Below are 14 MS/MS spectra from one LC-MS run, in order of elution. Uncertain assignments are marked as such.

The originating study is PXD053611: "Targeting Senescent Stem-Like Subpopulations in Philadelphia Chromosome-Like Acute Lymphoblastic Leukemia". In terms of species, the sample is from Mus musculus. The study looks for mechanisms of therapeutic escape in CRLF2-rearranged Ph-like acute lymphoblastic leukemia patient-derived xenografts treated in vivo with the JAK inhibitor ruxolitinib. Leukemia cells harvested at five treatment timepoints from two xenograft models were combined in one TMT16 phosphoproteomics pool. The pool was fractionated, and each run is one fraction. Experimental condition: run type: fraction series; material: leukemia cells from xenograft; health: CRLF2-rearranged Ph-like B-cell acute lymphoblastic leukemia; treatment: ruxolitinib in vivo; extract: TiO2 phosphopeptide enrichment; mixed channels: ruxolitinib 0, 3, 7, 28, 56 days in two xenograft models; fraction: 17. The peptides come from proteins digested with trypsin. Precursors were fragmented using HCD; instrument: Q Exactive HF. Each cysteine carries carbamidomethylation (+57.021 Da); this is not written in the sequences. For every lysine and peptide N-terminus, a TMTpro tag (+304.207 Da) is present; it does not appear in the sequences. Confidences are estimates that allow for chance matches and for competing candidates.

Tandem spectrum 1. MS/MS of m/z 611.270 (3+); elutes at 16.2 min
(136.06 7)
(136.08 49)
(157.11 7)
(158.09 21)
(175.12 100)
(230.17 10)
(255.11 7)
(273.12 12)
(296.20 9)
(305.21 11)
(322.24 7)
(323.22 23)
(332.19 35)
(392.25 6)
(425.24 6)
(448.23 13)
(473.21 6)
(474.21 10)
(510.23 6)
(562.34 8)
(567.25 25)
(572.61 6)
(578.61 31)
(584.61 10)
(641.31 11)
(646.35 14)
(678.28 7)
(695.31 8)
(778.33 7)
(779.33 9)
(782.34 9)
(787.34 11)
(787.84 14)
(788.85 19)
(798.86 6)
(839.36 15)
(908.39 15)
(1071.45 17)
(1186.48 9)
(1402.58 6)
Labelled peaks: 175.12 = y1, 136.08 = immonium Y, 332.19 = b3++, 578.61 = precursor-H3PO4+++, 567.25 = y5, 158.09 = y1-NH3, 1071.45 = y10-H3PO4, 839.36 = y8, 908.39 = y9-H3PO4, 646.35 = b3-NH3, 448.23 = b5-H3PO4++, 273.12 = y2-NH3, 641.31 = b10-H3PO4++, 305.21 = intact tag, 1186.48 = y11-H3PO4, 782.34 = y7, 695.31 = y6, 157.11 = y1-H2O, 678.28 = y6-NH3, 510.23 = y4, 392.25 = b1
Best hit: SRDYS[+79.9663]GSQGGYDR
Probability correct: 99%

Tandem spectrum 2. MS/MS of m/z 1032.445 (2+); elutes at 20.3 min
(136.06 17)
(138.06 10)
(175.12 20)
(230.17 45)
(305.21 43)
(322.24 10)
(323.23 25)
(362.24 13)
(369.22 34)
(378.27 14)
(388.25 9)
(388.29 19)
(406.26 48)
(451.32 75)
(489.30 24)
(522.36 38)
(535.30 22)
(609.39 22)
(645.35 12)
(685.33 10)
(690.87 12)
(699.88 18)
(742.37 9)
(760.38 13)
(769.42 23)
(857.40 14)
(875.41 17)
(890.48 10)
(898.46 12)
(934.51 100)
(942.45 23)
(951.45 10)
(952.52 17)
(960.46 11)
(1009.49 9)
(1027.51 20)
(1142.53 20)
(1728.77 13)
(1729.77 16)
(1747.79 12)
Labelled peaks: 451.32 = y1, 406.26 = b1, 305.21 = intact tag, 522.36 = y2, 489.30 = b2-CH4SO, 769.42 = y4, 609.39 = y3, 1027.51 = y6, 1142.53 = y7, 378.27 = a1, 898.46 = y5, 1009.49 = y6-H2O
Best hit: TM[+15.9949]S[+79.9663]SDDEECSAK
Probability correct: 50%
Competing matches: TM[+15.9949]SS[+79.9663]DDEECSAK 45%

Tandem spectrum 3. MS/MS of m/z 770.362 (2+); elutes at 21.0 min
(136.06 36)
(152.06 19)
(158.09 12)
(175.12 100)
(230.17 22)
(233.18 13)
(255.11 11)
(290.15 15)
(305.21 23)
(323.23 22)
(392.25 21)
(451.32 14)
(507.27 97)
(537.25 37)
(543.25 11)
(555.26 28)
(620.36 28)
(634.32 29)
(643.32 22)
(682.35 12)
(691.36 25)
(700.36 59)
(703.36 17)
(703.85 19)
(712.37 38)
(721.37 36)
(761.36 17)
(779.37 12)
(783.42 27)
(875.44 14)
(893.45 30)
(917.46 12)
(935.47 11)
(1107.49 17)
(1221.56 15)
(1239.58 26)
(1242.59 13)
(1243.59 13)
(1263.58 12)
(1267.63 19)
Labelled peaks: 175.12 = y1, 507.27 = b2, 721.37 = precursor-H3PO4++, 634.32 = b9-H3PO4++, 620.36 = b3, 783.42 = b4, 305.21 = intact tag, 392.25 = b1, 1267.63 = b9-H3PO4, 761.36 = precursor-H2O++, 290.15 = y2, 158.09 = y1-NH3, 935.47 = y8-H3PO4
Best hit: SDLYSS[+79.9663]GRDR
Probability correct: 60%
Competing matches: SDLYS[+79.9663]SGRDR 35%

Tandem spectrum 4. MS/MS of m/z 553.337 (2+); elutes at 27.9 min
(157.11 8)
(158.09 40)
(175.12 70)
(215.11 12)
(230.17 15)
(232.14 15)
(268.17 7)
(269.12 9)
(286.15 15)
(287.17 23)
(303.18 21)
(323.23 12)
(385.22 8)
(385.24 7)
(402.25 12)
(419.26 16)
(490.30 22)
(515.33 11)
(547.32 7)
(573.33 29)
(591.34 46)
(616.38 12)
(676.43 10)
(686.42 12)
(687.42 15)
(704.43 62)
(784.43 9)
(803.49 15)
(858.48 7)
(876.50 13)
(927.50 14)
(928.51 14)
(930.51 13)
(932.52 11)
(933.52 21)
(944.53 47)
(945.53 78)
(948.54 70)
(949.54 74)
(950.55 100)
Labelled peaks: 175.12 = y1, 704.43 = b4, 158.09 = y1-NH3, 303.18 = y3, 419.26 = b1, 803.49 = b5, 286.15 = y3-NH3, 687.42 = y7, 232.14 = y2, 686.42 = b4-H2O, 402.25 = y4, 215.11 = y2-NH3, 676.43 = a4, 385.22 = y4-NH3, 157.11 = y1-H2O, 385.24 = int. ITAV
Best hit: NITAVAGR
Probability correct: 80%

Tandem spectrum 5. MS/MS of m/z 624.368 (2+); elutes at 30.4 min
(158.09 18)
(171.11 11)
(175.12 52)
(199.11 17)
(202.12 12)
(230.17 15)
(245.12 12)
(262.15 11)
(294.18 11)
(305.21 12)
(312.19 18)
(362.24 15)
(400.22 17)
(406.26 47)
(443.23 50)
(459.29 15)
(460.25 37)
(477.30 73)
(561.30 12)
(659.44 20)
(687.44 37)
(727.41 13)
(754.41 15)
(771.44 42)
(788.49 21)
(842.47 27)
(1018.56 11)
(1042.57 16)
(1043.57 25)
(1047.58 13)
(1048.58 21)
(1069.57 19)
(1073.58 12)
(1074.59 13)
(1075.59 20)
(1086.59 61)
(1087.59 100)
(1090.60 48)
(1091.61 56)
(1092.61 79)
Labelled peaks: 477.30 = b2, 175.12 = y1, 406.26 = b1, 771.44 = y7, 687.44 = b4, 842.47 = y8, 659.44 = a4, 158.09 = y1-NH3, 459.29 = b2-H2O, 754.41 = y7-NH3, 561.30 = y5, 305.21 = intact tag
Best hit: TAPLSTTPR
Probability correct: 65%

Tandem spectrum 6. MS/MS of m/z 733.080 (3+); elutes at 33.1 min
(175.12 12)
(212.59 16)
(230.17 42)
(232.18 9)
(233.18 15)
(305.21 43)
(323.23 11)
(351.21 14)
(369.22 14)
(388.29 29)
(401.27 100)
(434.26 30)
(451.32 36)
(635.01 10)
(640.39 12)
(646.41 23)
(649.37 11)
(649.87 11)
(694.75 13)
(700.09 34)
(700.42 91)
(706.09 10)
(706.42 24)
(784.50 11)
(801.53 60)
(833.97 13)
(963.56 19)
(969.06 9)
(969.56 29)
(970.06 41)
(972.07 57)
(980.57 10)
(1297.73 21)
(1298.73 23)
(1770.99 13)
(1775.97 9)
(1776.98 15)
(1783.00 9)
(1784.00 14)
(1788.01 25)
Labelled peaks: -
Best hit: unknown

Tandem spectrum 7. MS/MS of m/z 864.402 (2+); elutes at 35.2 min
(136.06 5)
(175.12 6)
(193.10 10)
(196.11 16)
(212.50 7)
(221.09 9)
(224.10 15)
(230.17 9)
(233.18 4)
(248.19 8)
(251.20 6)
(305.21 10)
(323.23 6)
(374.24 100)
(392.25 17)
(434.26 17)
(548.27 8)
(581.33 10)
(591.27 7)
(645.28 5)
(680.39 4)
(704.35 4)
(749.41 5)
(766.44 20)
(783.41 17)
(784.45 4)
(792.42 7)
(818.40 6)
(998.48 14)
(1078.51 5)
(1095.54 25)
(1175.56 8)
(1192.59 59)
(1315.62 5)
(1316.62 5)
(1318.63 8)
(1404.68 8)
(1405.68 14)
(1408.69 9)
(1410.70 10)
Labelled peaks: 1192.59 = y11-CH4SO, 1095.54 = y10-CH4SO, 998.48 = y9-CH4SO, 305.21 = intact tag, 591.27 = y5, 175.12 = y1, 818.40 = y7, 704.35 = y6
Best hit: S[+79.9663]PPPM[+15.9949]NLGMNNR
Probability correct: 90%
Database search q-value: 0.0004

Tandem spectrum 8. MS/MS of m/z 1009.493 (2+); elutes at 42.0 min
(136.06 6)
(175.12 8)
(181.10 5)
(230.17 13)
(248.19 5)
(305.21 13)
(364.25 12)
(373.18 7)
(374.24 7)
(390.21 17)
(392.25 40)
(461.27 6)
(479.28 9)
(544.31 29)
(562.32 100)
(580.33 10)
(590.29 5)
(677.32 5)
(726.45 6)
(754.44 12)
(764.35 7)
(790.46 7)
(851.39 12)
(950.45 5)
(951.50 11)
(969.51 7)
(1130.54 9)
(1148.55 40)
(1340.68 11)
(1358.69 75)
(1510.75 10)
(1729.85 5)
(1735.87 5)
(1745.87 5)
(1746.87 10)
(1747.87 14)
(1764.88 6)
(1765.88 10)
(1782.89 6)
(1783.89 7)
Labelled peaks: 562.32 = b3-H3PO4, 1358.69 = y13, 392.25 = b1, 1148.55 = y11, 390.21 = y3, 305.21 = intact tag, 851.39 = y8, 364.25 = a1, 1340.68 = y13-H2O, 479.28 = b2, 1130.54 = y11-H2O, 175.12 = y1, 764.35 = y7, 373.18 = y3-NH3, 461.27 = b2-H2O, 950.45 = y9, 677.32 = y6, 590.29 = y5
Best hit: SST[+79.9663]PLPTVSSSAENTR
Probability correct: 90%
Competing matches: SSTPLPT[+79.9663]VSSSAENTR 10%
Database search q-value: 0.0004

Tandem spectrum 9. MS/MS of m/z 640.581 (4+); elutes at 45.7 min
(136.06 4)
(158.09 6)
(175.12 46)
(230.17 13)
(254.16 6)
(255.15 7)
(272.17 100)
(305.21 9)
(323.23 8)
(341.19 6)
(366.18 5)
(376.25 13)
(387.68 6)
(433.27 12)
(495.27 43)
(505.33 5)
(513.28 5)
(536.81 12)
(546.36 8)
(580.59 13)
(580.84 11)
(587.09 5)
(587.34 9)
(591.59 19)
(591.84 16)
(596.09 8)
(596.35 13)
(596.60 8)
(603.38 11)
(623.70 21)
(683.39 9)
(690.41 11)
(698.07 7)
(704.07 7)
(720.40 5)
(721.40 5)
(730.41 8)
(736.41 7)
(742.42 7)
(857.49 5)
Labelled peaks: -
Best hit: unassigned

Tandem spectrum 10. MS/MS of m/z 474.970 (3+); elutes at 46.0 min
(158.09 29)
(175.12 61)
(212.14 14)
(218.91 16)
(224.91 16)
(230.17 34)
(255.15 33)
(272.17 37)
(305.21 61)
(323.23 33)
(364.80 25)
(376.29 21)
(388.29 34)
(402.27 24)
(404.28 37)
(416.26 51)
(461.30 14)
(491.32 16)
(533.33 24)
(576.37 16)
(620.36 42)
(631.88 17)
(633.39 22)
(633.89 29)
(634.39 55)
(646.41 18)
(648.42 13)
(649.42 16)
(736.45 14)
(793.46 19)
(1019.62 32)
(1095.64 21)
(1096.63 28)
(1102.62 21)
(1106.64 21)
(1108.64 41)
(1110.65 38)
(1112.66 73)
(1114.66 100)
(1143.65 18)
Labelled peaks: 175.12 = y1, 305.21 = intact tag, 620.36 = b3, 404.28 = b1, 272.17 = y2, 255.15 = y2-NH3, 1019.62 = y6, 158.09 = y1-NH3, 402.27 = y4++, 376.29 = a1, 491.32 = b2, 576.37 = b5++
Best hit: VSEKVPR
Probability correct: 60%
Competing matches: VSEVKPR 20%

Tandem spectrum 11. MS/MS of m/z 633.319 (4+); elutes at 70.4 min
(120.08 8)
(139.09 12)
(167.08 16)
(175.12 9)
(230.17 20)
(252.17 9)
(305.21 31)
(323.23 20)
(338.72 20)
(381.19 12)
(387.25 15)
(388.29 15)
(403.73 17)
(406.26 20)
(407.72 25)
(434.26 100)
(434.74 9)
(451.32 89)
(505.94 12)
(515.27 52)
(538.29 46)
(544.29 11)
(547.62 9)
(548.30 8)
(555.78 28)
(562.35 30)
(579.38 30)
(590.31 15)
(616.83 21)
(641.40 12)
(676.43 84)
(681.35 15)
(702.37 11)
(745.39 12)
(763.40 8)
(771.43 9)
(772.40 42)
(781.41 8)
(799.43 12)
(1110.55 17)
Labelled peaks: -
Best hit: no peptide assigned

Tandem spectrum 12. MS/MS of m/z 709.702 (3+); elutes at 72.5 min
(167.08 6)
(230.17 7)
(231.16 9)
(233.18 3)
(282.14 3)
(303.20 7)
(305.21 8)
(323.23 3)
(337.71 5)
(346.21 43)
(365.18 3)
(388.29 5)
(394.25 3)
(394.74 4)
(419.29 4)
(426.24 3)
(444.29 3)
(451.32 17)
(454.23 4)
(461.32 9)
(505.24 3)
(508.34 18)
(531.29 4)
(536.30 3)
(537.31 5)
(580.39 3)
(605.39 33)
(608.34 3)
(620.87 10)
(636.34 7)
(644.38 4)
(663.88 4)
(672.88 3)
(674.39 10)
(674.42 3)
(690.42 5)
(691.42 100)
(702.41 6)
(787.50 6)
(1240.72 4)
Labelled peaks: 691.42 = b3-H3PO4, 346.21 = b3-H3PO4++, 605.39 = y3, 508.34 = y2, 451.32 = y1, 620.87 = y10-H3PO4++, 231.16 = b1++, 461.32 = b1, 305.21 = intact tag, 303.20 = y3++, 787.50 = y5-H3PO4, 537.31 = b7-H3PO4++, 337.71 = y4-H3PO4++, 1240.72 = y10-H3PO4, 394.74 = b4-H3PO4++, 454.23 = int. PPSTA, 394.25 = y5-H3PO4++, 580.39 = a2, 282.14 = int. PPS, 674.42 = y4-H3PO4
Best hit: RFT[+79.9663]PPSTALS[+79.9663]PGK
Probability correct: 95%

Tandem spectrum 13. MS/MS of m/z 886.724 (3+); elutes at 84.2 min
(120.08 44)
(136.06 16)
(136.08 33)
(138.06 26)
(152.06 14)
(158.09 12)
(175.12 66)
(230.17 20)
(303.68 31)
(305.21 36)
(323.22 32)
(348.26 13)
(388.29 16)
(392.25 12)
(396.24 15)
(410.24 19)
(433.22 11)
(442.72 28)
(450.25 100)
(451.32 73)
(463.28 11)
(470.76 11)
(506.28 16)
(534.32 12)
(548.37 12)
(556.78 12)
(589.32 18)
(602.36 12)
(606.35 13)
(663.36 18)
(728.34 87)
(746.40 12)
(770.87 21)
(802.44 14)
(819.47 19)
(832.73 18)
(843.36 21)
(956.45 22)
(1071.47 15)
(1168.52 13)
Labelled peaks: 450.25 = y3, 728.34 = y5, 175.12 = y1, 120.08 = immonium F, 305.21 = intact tag, 136.08 = immonium Y, 956.45 = y7, 843.36 = y6, 410.24 = b5++, 819.47 = b5, 1071.47 = y8, 802.44 = b5-NH3, 158.09 = y1-NH3, 556.78 = b7-NH3++, 602.36 = b3-NH3, 433.22 = y3-NH3
Best hit: RSAAEM[+15.9949]YGS[+79.9663]SFDLDYDFQR
Probability correct: 40%
Competing matches: RSAAEM[+15.9949]YGSS[+79.9663]FDLDYDFQR 35%; RSAAEM[+15.9949]Y[+79.9663]GSSFDLDYDFQR 10%

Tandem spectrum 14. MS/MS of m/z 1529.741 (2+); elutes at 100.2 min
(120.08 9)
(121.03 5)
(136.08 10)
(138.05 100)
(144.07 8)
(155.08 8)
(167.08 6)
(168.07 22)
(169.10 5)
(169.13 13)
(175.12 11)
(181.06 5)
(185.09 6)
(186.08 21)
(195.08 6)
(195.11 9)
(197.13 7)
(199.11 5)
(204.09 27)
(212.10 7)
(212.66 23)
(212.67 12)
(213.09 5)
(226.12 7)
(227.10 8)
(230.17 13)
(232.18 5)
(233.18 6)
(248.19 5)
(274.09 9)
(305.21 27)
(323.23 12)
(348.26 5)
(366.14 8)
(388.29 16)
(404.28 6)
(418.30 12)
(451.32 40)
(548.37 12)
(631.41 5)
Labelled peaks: -
Best hit: not identified